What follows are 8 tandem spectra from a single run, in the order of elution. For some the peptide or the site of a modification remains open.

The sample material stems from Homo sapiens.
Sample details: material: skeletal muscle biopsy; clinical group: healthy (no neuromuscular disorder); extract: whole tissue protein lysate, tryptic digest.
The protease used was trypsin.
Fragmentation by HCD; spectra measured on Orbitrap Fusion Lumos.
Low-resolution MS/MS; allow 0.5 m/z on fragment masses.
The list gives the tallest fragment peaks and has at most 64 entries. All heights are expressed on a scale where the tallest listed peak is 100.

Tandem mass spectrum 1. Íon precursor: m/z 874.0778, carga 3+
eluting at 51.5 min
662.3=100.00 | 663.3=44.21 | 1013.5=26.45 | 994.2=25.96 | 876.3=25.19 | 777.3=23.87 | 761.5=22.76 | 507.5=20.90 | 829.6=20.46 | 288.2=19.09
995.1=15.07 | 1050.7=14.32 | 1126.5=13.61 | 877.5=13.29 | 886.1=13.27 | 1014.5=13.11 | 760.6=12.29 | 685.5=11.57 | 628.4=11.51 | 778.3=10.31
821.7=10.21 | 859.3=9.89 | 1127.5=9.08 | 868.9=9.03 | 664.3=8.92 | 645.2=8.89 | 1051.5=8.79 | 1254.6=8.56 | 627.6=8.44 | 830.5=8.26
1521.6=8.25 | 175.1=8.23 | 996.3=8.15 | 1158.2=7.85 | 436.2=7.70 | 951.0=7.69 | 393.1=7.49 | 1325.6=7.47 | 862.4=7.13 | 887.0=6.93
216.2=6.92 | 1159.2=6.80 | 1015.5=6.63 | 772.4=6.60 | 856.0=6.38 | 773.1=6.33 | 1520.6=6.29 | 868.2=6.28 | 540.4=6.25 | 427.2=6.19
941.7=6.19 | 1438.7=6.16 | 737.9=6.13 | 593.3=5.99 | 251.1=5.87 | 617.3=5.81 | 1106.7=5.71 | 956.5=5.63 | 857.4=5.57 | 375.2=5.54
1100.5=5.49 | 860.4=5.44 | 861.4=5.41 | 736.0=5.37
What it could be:
1. GTFSQLSELHC[Trioxidation]DKLHVDPENFR (prob. 90%)
Cleavages seen: 17 of 21; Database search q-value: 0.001; From protein: Hemoglobin subunit delta (HBD, P02042); Organism: Homo sapiens; Residues the ladder does not order: G1-T2, S7-E8, P18-E19, N20-F21
Annotation:
662.3=100.00 "y5" | 663.3=44.21 "y5+i" | 1013.5=26.45 "y8" | 994.2=25.96 "y16(2+)" | 876.3=25.19 "y7" | 777.3=23.87 "y6" | 761.5=22.76 "?" | 507.5=20.90 "y8(2+) or y12(3+)" | 829.6=20.46 "y13(2+)" | 288.2=19.09 "b3-H2O"
995.1=15.07 "?" | 1050.7=14.32 "y17(2+)" | 1126.5=13.61 "y9" | 877.5=13.29 "y7+i" | 886.1=13.27 "y14(2+)" | 1014.5=13.11 "y8+i" | 760.6=12.29 "y12(2+)" | 685.5=11.57 "y11(2+)" | 628.4=11.51 "?" | 778.3=10.31 "y6+i"
821.7=10.21 "y20(3+)" | 859.3=9.89 "?" | 1127.5=9.08 "y9+i" | 868.9=9.03 "?" | 664.3=8.92 "?" | 645.2=8.89 "y5-NH3" | 1051.5=8.79 "?" | 1254.6=8.56 "y10" | 627.6=8.44 "?" | 830.5=8.26 "?"
1521.6=8.25 "?" | 175.1=8.23 "y1" | 996.3=8.15 "y8-NH3" | 1158.2=7.85 "y19(2+)" | 436.2=7.70 "y3" | 951.0=7.69 "?" | 393.1=7.49 "b4" | 1325.6=7.47 "?" | 862.4=7.13 "?" | 887.0=6.93 "?"
216.2=6.92 "?" | 1159.2=6.80 "?" | 1015.5=6.63 "?" | 772.4=6.60 "y19(3+)" | 856.0=6.38 "?" | 773.1=6.33 "?" | 1520.6=6.29 "y12" | 868.2=6.28 "p-H2O(3+)" | 540.4=6.25 "?" | 427.2=6.19 "?"
941.7=6.19 "?" | 1438.7=6.16 "?" | 737.9=6.13 "?" | 593.3=5.99 "?" | 251.1=5.87 "?" | 617.3=5.81 "?" | 1106.7=5.71 "?" | 956.5=5.63 "?" | 857.4=5.57 "?" | 375.2=5.54 "b4-H2O"
1100.5=5.49 "b10" | 860.4=5.44 "?" | 861.4=5.41 "?" | 736.0=5.37 "?"

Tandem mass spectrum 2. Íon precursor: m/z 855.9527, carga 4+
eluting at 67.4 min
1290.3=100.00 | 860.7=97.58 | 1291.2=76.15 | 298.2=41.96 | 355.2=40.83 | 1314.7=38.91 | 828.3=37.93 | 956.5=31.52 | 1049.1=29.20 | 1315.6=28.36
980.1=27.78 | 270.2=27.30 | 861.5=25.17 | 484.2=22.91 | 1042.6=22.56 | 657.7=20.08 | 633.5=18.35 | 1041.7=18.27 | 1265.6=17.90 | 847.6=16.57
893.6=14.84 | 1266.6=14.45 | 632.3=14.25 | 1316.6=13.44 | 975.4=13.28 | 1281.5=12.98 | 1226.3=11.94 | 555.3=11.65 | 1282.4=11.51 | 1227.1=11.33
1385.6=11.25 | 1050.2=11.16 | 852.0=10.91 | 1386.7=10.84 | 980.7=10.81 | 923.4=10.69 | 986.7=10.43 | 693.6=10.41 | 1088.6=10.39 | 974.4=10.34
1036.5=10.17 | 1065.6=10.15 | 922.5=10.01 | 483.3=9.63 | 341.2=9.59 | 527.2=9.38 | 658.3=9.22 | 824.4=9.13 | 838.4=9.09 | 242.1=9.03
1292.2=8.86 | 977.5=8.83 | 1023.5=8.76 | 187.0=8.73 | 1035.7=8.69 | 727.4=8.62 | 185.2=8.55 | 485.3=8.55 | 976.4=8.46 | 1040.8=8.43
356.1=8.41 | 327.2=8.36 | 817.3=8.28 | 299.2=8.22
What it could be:
1. [Formyl]-VGLGEATSVPGTVKPEDKLEAPELDLDSELRK (prob. 90%)
Cleavages seen: 13 of 31; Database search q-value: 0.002; From protein: Titin (TTN, Q8WZ42); Organism: Homo sapiens; Residues the ladder does not order: V1-G2, T7-V9, G11-K14, P15-E20, P22-E23, D25-D27, S28-K32
Annotation:
1290.3=100.00 "y23(2+)" | 860.7=97.58 "y23(3+)" | 1291.2=76.15 "?" | 298.2=41.96 "b3" | 355.2=40.83 "b4" | 1314.7=38.91 "y11" | 828.3=37.93 "y22(3+)" | 956.5=31.52 "y26(3+)" | 1049.1=29.20 "y18(2+)" | 1315.6=28.36 "y11+i"
980.1=27.78 "y27(3+)" | 270.2=27.30 "a3" | 861.5=25.17 "?" | 484.2=22.91 "b5" | 1042.6=22.56 "?" | 657.7=20.08 "?" | 633.5=18.35 "?" | 1041.7=18.27 "?" | 1265.6=17.90 "?" | 847.6=16.57 "?"
893.6=14.84 "?" | 1266.6=14.45 "?" | 632.3=14.25 "y5" | 1316.6=13.44 "?" | 975.4=13.28 "y8" | 1281.5=12.98 "?" | 1226.3=11.94 "?" | 555.3=11.65 "b6" | 1282.4=11.51 "?" | 1227.1=11.33 "?"
1385.6=11.25 "y12" | 1050.2=11.16 "?" | 852.0=10.91 "?" | 1386.7=10.84 "y12+i" | 980.7=10.81 "?" | 923.4=10.69 "?" | 986.7=10.43 "?" | 693.6=10.41 "y12(2+)" | 1088.6=10.39 "y9" | 974.4=10.34 "?"
1036.5=10.17 "?" | 1065.6=10.15 "?" | 922.5=10.01 "?" | 483.3=9.63 "?" | 341.2=9.59 "?" | 527.2=9.38 "?" | 658.3=9.22 "?" | 824.4=9.13 "b9-H2O or b17-H2O(2+)" | 838.4=9.09 "?" | 242.1=9.03 "?"
1292.2=8.86 "?" | 977.5=8.83 "?" | 1023.5=8.76 "?" | 187.0=8.73 "?" | 1035.7=8.69 "?" | 727.4=8.62 "?" | 185.2=8.55 "b2" | 485.3=8.55 "b5+i" | 976.4=8.46 "y8+i" | 1040.8=8.43 "?"
356.1=8.41 "b4+i" | 327.2=8.36 "a4" | 817.3=8.28 "?" | 299.2=8.22 "?"

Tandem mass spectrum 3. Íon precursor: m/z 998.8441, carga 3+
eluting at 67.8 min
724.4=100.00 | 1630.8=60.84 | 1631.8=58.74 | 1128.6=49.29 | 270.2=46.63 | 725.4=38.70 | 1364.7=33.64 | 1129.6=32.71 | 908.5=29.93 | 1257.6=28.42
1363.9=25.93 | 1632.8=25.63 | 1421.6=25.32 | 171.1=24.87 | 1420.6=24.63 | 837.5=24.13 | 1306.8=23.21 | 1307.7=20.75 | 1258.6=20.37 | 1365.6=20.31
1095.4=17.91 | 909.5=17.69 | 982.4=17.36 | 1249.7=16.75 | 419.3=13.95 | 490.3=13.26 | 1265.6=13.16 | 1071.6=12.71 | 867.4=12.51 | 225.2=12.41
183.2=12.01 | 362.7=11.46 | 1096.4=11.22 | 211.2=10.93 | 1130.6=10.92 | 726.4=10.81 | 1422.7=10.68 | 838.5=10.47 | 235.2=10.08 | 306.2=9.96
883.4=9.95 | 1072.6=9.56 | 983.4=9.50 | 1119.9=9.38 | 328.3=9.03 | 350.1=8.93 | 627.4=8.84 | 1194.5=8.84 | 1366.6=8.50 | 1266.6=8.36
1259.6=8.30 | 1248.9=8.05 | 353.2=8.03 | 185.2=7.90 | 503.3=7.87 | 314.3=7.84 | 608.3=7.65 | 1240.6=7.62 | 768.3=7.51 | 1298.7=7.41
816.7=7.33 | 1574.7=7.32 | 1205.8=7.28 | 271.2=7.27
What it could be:
1. GIVLDSGDGVTHNVPIYEGYALPHAIMR (prob. 99%)
Cleavages seen: 18 of 27; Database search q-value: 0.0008; Residues the ladder does not order: G1-I2, D5-S6, G7-D8, G9-N13, P15-I16, M27-R28
Annotation:
724.4=100.00 "y6" | 1630.8=60.84 "y14" | 1631.8=58.74 "y14+i" | 1128.6=49.29 "y10" | 270.2=46.63 "b3" | 725.4=38.70 "y6+i" | 1364.7=33.64 "b14" | 1129.6=32.71 "y10+i" | 908.5=29.93 "y8" | 1257.6=28.42 "y11"
1363.9=25.93 "?" | 1632.8=25.63 "?" | 1421.6=25.32 "y12+i" | 171.1=24.87 "b2" | 1420.6=24.63 "y12" | 837.5=24.13 "y7" | 1306.8=23.21 "y24(2+)" | 1307.7=20.75 "?" | 1258.6=20.37 "y11+i" | 1365.6=20.31 "b14+i"
1095.4=17.91 "?" | 909.5=17.69 "y8+i" | 982.4=17.36 "?" | 1249.7=16.75 "?" | 419.3=13.95 "y3" | 490.3=13.26 "y4" | 1265.6=13.16 "b13" | 1071.6=12.71 "y9" | 867.4=12.51 "?" | 225.2=12.41 "?"
183.2=12.01 "?" | 362.7=11.46 "y6(2+)" | 1096.4=11.22 "?" | 211.2=10.93 "?" | 1130.6=10.92 "?" | 726.4=10.81 "?" | 1422.7=10.68 "?" | 838.5=10.47 "y7+i" | 235.2=10.08 "?" | 306.2=9.96 "y2"
883.4=9.95 "?" | 1072.6=9.56 "y9+i" | 983.4=9.50 "?" | 1119.9=9.38 "y20(2+)" | 328.3=9.03 "?" | 350.1=8.93 "?" | 627.4=8.84 "y5" | 1194.5=8.84 "?" | 1366.6=8.50 "?" | 1266.6=8.36 "b13+i"
1259.6=8.30 "?" | 1248.9=8.05 "?" | 353.2=8.03 "?" | 185.2=7.90 "?" | 503.3=7.87 "?" | 314.3=7.84 "y5(2+)" | 608.3=7.65 "?" | 1240.6=7.62 "?" | 768.3=7.51 "?" | 1298.7=7.41 "?"
816.7=7.33 "?" | 1574.7=7.32 "b16" | 1205.8=7.28 "y22(2+)" | 271.2=7.27 "?"

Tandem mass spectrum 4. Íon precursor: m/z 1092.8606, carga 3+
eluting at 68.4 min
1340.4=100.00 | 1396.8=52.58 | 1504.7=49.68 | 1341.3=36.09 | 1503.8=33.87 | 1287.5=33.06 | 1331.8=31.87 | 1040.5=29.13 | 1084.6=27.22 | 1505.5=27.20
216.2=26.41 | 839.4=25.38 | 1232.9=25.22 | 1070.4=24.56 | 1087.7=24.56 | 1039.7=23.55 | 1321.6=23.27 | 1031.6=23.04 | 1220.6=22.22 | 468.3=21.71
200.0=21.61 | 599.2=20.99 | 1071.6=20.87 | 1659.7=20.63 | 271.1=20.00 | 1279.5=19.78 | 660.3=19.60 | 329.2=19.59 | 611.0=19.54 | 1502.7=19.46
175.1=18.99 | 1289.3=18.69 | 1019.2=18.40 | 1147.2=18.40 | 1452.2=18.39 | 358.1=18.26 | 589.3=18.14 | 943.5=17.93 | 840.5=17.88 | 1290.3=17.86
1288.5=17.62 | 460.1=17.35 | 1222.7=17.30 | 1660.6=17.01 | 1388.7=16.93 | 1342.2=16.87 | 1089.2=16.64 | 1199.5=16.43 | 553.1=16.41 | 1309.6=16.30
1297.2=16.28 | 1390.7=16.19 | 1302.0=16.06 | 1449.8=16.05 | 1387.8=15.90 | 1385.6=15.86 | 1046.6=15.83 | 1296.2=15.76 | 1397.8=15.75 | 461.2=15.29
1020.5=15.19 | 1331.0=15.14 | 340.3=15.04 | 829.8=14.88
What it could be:
1. AAQSQLSQGDLVVAIDGVNTDTMTHLEAQNK and a sodium ion in place of a proton (+21.982 Da), position not fixed by the fragments (prob. 90%)
From protein: LIM domain-binding protein 3 (LDB3, O75112); Organism: Homo sapiens
Annotation:
1340.4=100.00 "?" | 1396.8=52.58 "?" | 1504.7=49.68 "?" | 1341.3=36.09 "?" | 1503.8=33.87 "y28(2+) or b15" | 1287.5=33.06 "y11" | 1331.8=31.87 "?" | 1040.5=29.13 "?" | 1084.6=27.22 "?" | 1505.5=27.20 "?"
216.2=26.41 "?" | 839.4=25.38 "y7" | 1232.9=25.22 "?" | 1070.4=24.56 "?" | 1087.7=24.56 "?" | 1039.7=23.55 "?" | 1321.6=23.27 "?" | 1031.6=23.04 "?" | 1220.6=22.22 "b12" | 468.3=21.71 "?"
200.0=21.61 "?" | 599.2=20.99 "b6" | 1071.6=20.87 "?" | 1659.7=20.63 "?" | 271.1=20.00 "b3" | 1279.5=19.78 "b25-NH3(2+) or b25-H2O(2+)" | 660.3=19.60 "?" | 329.2=19.59 "?" | 611.0=19.54 "?" | 1502.7=19.46 "y13"
175.1=18.99 "?" | 1289.3=18.69 "?" | 1019.2=18.40 "?" | 1147.2=18.40 "?" | 1452.2=18.39 "?" | 358.1=18.26 "b4" | 589.3=18.14 "y5" | 943.5=17.93 "?" | 840.5=17.88 "?" | 1290.3=17.86 "?"
1288.5=17.62 "y11+i" | 460.1=17.35 "y4" | 1222.7=17.30 "?" | 1660.6=17.01 "?" | 1388.7=16.93 "y12" | 1342.2=16.87 "?" | 1089.2=16.64 "?" | 1199.5=16.43 "?" | 553.1=16.41 "?" | 1309.6=16.30 "?"
1297.2=16.28 "?" | 1390.7=16.19 "b14" | 1302.0=16.06 "?" | 1449.8=16.05 "?" | 1387.8=15.90 "?" | 1385.6=15.86 "?" | 1046.6=15.83 "?" | 1296.2=15.76 "y24(2+)" | 1397.8=15.75 "?" | 461.2=15.29 "?"
1020.5=15.19 "?" | 1331.0=15.14 "?" | 340.3=15.04 "?" | 829.8=14.88 "?"

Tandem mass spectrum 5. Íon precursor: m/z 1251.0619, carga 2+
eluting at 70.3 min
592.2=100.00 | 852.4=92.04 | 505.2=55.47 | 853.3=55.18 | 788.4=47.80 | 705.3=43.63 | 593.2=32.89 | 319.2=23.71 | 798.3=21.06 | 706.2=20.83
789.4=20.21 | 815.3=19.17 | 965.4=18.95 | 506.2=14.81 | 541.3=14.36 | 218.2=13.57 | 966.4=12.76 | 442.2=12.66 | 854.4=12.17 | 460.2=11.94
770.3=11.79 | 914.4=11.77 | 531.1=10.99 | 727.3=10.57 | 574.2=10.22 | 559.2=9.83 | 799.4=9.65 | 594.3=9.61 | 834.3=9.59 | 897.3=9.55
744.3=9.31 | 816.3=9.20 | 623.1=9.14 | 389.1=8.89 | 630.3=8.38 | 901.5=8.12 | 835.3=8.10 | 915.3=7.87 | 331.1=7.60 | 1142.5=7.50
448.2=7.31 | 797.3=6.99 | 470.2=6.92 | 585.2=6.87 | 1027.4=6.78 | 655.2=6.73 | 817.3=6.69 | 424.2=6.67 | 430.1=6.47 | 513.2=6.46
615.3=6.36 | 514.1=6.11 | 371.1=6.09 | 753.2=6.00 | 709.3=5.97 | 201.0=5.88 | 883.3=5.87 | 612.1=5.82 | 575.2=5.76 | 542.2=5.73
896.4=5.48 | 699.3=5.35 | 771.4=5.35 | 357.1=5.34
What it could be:
1. AEGSDVANAVLDGADC[Trioxidation]IM[Oxidation]LSGETAK (prob. 85%)
Cleavages seen: 17 of 24; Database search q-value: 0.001; From protein: Pyruvate kinase PKM (PKM, P14618); Organism: Homo sapiens; Residues the ladder does not order: A1-E2, G3-D5, G13-C16, A24-K25
Annotation:
592.2=100.00 "y6" | 852.4=92.04 "y8" | 505.2=55.47 "y5" | 853.3=55.18 "y8+i" | 788.4=47.80 "?" | 705.3=43.63 "y7" | 593.2=32.89 "y6+i" | 319.2=23.71 "y3" | 798.3=21.06 "b9-NH3" | 706.2=20.83 "y7+i"
789.4=20.21 "?" | 815.3=19.17 "b9" | 965.4=18.95 "y9" | 506.2=14.81 "y5+i" | 541.3=14.36 "b6-H2O" | 218.2=13.57 "y2" | 966.4=12.76 "y9+i" | 442.2=12.66 "b5-H2O" | 854.4=12.17 "?" | 460.2=11.94 "b5"
770.3=11.79 "?" | 914.4=11.77 "b10" | 531.1=10.99 "a6" | 727.3=10.57 "b8-NH3" | 574.2=10.22 "y6-H2O" | 559.2=9.83 "b6" | 799.4=9.65 "b9-NH3+i" | 594.3=9.61 "?" | 834.3=9.59 "y8-H2O" | 897.3=9.55 "b10-NH3"
744.3=9.31 "b8" | 816.3=9.20 "b9+i" | 623.1=9.14 "?" | 389.1=8.89 "?" | 630.3=8.38 "b7" | 901.5=8.12 "?" | 835.3=8.10 "?" | 915.3=7.87 "b10+i" | 331.1=7.60 "?" | 1142.5=7.50 "b12"
448.2=7.31 "y4" | 797.3=6.99 "b9-H2O" | 470.2=6.92 "?" | 585.2=6.87 "?" | 1027.4=6.78 "b11" | 655.2=6.73 "?" | 817.3=6.69 "?" | 424.2=6.67 "?" | 430.1=6.47 "y4-H2O" | 513.2=6.46 "?"
615.3=6.36 "?" | 514.1=6.11 "?" | 371.1=6.09 "?" | 753.2=6.00 "?" | 709.3=5.97 "?" | 201.0=5.88 "b2" | 883.3=5.87 "?" | 612.1=5.82 "b7-H2O" | 575.2=5.76 "?" | 542.2=5.73 "b6-H2O+i"
896.4=5.48 "b10-H2O" | 699.3=5.35 "?" | 771.4=5.35 "?" | 357.1=5.34 "?"

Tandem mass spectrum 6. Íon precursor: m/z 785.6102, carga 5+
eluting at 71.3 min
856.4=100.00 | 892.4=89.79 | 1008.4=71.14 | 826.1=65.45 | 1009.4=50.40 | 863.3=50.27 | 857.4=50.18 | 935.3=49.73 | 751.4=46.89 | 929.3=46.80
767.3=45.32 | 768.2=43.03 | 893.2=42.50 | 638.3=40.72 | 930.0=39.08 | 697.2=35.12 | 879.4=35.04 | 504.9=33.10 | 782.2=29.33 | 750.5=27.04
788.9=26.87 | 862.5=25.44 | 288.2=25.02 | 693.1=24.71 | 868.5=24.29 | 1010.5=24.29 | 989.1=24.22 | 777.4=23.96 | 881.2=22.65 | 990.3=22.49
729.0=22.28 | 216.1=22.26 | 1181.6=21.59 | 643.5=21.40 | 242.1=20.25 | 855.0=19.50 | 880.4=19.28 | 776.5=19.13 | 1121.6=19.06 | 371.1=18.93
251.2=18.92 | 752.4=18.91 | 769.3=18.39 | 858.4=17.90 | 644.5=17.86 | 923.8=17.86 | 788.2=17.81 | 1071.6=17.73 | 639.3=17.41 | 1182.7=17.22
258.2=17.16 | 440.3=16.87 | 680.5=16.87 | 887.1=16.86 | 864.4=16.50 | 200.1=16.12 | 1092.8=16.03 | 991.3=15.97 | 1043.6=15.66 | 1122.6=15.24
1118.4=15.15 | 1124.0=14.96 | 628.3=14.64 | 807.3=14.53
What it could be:
1. LHEEEIQELQAQIQEQHVQIDVDVSKPDLTAALR via the M+1 peak (prob. 85%)
Cleavages seen: 16 of 33; From protein: Vimentin (VIM, P08670); Organism: Homo sapiens; Residues the ladder does not order: L1-H2, A11-Q12, Q14-Q16, H17-I20, D23-V24, S25-K26, P27-A32, L33-R34
Annotation:
856.4=100.00 "y8" | 892.4=89.79 "y24(3+)" | 1008.4=71.14 "b8" | 826.1=65.45 "y22(3+)" | 1009.4=50.40 "b8+i" | 863.3=50.27 "?" | 857.4=50.18 "y8+i" | 935.3=49.73 "?" | 751.4=46.89 "b6" | 929.3=46.80 "?"
767.3=45.32 "?" | 768.2=43.03 "?" | 893.2=42.50 "?" | 638.3=40.72 "b5" | 930.0=39.08 "?" | 697.2=35.12 "?" | 879.4=35.04 "b7" | 504.9=33.10 "b8(2+)" | 782.2=29.33 "?" | 750.5=27.04 "y14(2+)"
788.9=26.87 "?" | 862.5=25.44 "?" | 288.2=25.02 "y2" | 693.1=24.71 "y13(2+)" | 868.5=24.29 "?" | 1010.5=24.29 "?" | 989.1=24.22 "y18(2+)" | 777.4=23.96 "?" | 881.2=22.65 "?" | 990.3=22.49 "?"
729.0=22.28 "?" | 216.1=22.26 "?" | 1181.6=21.59 "y21(2+)" | 643.5=21.40 "y12(2+)" | 242.1=20.25 "?" | 855.0=19.50 "?" | 880.4=19.28 "b7+i" | 776.5=19.13 "?" | 1121.6=19.06 "b9" | 371.1=18.93 "?"
251.2=18.92 "b2" | 752.4=18.91 "b6+i" | 769.3=18.39 "?" | 858.4=17.90 "?" | 644.5=17.86 "?" | 923.8=17.86 "?" | 788.2=17.81 "?" | 1071.6=17.73 "y10" | 639.3=17.41 "b5+i" | 1182.7=17.22 "?"
258.2=17.16 "?" | 440.3=16.87 "b7(2+)" | 680.5=16.87 "?" | 887.1=16.86 "?" | 864.4=16.50 "?" | 200.1=16.12 "?" | 1092.8=16.03 "?" | 991.3=15.97 "?" | 1043.6=15.66 "?" | 1122.6=15.24 "b9+i"
1118.4=15.15 "?" | 1124.0=14.96 "?" | 628.3=14.64 "?" | 807.3=14.53 "?"

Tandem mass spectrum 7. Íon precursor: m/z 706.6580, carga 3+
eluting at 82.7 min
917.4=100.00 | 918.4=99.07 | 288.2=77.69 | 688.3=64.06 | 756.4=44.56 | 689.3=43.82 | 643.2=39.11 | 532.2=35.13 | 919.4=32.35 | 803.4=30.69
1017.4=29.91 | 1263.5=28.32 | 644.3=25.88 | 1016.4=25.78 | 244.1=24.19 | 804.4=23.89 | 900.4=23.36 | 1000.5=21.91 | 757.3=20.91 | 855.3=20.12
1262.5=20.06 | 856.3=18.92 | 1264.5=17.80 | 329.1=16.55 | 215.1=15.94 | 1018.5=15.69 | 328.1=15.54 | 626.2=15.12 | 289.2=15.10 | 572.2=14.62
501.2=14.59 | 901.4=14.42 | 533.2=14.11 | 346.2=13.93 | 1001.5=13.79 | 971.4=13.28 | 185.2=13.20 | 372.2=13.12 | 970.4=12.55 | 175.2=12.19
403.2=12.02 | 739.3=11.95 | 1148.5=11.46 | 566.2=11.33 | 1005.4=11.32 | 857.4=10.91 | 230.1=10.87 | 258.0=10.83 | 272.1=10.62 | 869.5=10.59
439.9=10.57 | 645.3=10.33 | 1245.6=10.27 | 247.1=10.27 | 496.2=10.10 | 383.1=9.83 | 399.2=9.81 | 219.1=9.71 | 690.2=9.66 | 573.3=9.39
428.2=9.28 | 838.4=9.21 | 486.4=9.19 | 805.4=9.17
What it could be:
1. DQQEAALVDMVN[Deamidated]DGVEDLR (prob. 85%)
Cleavages seen: 16 of 18; From protein: Glutathione S-transferase P (GSTP1, P09211); Organism: Homo sapiens; Residues the ladder does not order: D1-Q2, G14-V15
Annotation:
917.4=100.00 "?" | 918.4=99.07 "y8" | 288.2=77.69 "y2" | 688.3=64.06 "y6" | 756.4=44.56 "b7" | 689.3=43.82 "?" | 643.2=39.11 "b6" | 532.2=35.13 "y4" | 919.4=32.35 "y8+i" | 803.4=30.69 "y7"
1017.4=29.91 "y9" | 1263.5=28.32 "y11" | 644.3=25.88 "?" | 1016.4=25.78 "?" | 244.1=24.19 "b2" | 804.4=23.89 "?" | 900.4=23.36 "y8-H2O" | 1000.5=21.91 "y9-NH3" | 757.3=20.91 "b7+i" | 855.3=20.12 "b8"
1262.5=20.06 "?" | 856.3=18.92 "?" | 1264.5=17.80 "y11+i" | 329.1=16.55 "?" | 215.1=15.94 "?" | 1018.5=15.69 "y9+i" | 328.1=15.54 "?" | 626.2=15.12 "b6-NH3" | 289.2=15.10 "?" | 572.2=14.62 "b5"
501.2=14.59 "b4" | 901.4=14.42 "?" | 533.2=14.11 "y4+i" | 346.2=13.93 "?" | 1001.5=13.79 "y9-NH3+i" | 971.4=13.28 "?" | 185.2=13.20 "?" | 372.2=13.12 "b3" | 970.4=12.55 "b9" | 175.2=12.19 "y1"
403.2=12.02 "y3" | 739.3=11.95 "b7-NH3" | 1148.5=11.46 "y10" | 566.2=11.33 "?" | 1005.4=11.32 "?" | 857.4=10.91 "?" | 230.1=10.87 "?" | 258.0=10.83 "?" | 272.1=10.62 "?" | 869.5=10.59 "?"
439.9=10.57 "?" | 645.3=10.33 "?" | 1245.6=10.27 "y11-H2O" | 247.1=10.27 "?" | 496.2=10.10 "?" | 383.1=9.83 "?" | 399.2=9.81 "?" | 219.1=9.71 "?" | 690.2=9.66 "?" | 573.3=9.39 "?"
428.2=9.28 "?" | 838.4=9.21 "?" | 486.4=9.19 "?" | 805.4=9.17 "?"

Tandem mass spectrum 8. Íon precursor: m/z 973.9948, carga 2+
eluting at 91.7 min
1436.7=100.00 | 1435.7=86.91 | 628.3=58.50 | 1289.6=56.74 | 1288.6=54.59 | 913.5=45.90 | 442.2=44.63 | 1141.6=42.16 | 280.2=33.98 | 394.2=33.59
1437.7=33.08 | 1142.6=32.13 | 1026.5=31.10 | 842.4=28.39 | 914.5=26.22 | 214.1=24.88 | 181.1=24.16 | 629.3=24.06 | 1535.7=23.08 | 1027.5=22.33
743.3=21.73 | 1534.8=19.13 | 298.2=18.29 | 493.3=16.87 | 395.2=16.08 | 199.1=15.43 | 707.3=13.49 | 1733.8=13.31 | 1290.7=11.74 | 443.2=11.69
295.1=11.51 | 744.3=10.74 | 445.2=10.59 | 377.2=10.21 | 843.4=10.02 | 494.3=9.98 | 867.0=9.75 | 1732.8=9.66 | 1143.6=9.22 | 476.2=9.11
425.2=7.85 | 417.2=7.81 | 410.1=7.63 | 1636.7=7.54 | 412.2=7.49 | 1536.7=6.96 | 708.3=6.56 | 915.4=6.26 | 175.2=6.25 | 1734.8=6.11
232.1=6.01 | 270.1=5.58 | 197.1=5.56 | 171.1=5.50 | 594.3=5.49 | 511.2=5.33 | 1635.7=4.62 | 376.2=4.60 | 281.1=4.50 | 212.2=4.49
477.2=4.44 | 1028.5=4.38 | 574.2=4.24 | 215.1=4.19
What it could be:
1. VNPTVFFDIAVDGEPLGR via the M+1 peak (prob. 65%)
Annotation:
1436.7=100.00 "?" | 1435.7=86.91 "y13" | 628.3=58.50 "y6" | 1289.6=56.74 "?" | 1288.6=54.59 "y12" | 913.5=45.90 "y9" | 442.2=44.63 "y4" | 1141.6=42.16 "y11" | 280.2=33.98 "?" | 394.2=33.59 "b4-H2O"
1437.7=33.08 "?" | 1142.6=32.13 "y11+i" | 1026.5=31.10 "y10" | 842.4=28.39 "y8" | 914.5=26.22 "y9+i" | 214.1=24.88 "b2" | 181.1=24.16 "?" | 629.3=24.06 "y6+i" | 1535.7=23.08 "?" | 1027.5=22.33 "y10+i"
743.3=21.73 "y7" | 1534.8=19.13 "y14" | 298.2=18.29 "?" | 493.3=16.87 "b5-H2O" | 395.2=16.08 "?" | 199.1=15.43 "?" | 707.3=13.49 "?" | 1733.8=13.31 "?" | 1290.7=11.74 "?" | 443.2=11.69 "y4+i"
295.1=11.51 "?" | 744.3=10.74 "y7+i" | 445.2=10.59 "?" | 377.2=10.21 "?" | 843.4=10.02 "y8+i" | 494.3=9.98 "?" | 867.0=9.75 "y16(2+)" | 1732.8=9.66 "y16" | 1143.6=9.22 "?" | 476.2=9.11 "?"
425.2=7.85 "y4-NH3" | 417.2=7.81 "?" | 410.1=7.63 "?" | 1636.7=7.54 "?" | 412.2=7.49 "b4" | 1536.7=6.96 "?" | 708.3=6.56 "?" | 915.4=6.26 "?" | 175.2=6.25 "y1" | 1734.8=6.11 "?"
232.1=6.01 "y2" | 270.1=5.58 "?" | 197.1=5.56 "b2-NH3" | 171.1=5.50 "?" | 594.3=5.49 "?" | 511.2=5.33 "b5" | 1635.7=4.62 "y15" | 376.2=4.60 "?" | 281.1=4.50 "?" | 212.2=4.49 "?"
477.2=4.44 "?" | 1028.5=4.38 "?" | 574.2=4.24 "?" | 215.1=4.19 "?"